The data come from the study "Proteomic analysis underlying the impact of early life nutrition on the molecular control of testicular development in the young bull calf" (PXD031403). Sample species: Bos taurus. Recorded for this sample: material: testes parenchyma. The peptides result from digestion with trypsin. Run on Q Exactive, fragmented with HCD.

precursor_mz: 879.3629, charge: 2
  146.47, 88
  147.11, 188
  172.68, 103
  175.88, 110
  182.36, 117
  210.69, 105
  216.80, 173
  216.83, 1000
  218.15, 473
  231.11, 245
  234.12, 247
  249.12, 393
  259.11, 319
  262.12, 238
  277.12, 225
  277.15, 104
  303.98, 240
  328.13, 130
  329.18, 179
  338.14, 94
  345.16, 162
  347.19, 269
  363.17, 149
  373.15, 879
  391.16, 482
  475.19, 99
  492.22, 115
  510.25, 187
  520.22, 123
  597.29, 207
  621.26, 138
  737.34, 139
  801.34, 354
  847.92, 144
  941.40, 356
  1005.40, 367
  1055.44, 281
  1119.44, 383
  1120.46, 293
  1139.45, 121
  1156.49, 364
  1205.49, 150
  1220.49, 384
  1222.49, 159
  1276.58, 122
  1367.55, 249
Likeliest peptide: EFNFTNGM(ox)GM(ox)SYEAK (almost certain, 99%)
Modified residues: oxidation on M8 and oxidation on M10; Elemental formula: C75H108N18O27S2; Calculated monoisotopic mass: 1756.7073 Da; Precursor error: +2.3 ppm; Explained intensity: 66%; Backbone bonds with an ion: 11 of 14; Residues whose order the peaks leave open: E1-F2, G7-M8, G9-M10
Peak annotations: y1 at 147.11; y2 at 218.15; int. FN-CO at 234.12; a2 at 249.12; b2-H2O at 259.11; int. FN at 262.12; b2 at 277.12; y3-H2O at 329.18; y3 at 347.19; a3 at 363.17; b3-H2O at 373.15; b3 at 391.16; y4 at 510.25; b4-H2O at 520.22; y5 at 597.29; b5-H2O at 621.26; y7-CH4SO at 737.34; y7 at 801.34; y9-CH4SO at 941.40; y9 at 1005.40; y10-CH4SO at 1055.44; y10 at 1119.44; y11-CH4SO at 1156.49; y11 at 1220.49; y12 at 1367.55